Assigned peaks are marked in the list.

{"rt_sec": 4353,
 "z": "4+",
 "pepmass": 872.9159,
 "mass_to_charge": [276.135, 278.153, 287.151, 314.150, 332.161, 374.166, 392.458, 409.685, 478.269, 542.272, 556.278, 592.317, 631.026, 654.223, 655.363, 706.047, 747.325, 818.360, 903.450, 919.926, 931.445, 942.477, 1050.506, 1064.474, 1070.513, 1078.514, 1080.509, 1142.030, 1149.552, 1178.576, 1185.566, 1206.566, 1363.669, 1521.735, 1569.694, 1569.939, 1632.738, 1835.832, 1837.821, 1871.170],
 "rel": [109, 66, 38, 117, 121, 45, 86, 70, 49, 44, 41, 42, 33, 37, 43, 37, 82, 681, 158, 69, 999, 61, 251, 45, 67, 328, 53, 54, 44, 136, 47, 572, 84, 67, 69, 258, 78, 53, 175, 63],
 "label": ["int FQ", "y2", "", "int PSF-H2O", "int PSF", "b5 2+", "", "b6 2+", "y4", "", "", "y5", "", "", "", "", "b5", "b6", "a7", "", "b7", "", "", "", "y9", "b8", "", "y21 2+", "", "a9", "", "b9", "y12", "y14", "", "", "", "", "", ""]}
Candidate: [Carbamidomethyl]-FRC[Carbamidomethyl]PEALFQPSFLGMESAGVHETTFNSIMK - low
Neutral mass: 3487.634 Da

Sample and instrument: Taxonomy: Schistosoma mansoni. Conditions of this sample: material: esophageal fragment; time: adult, 45 days after mouse infection. The peptides come from proteins digested with trypsin.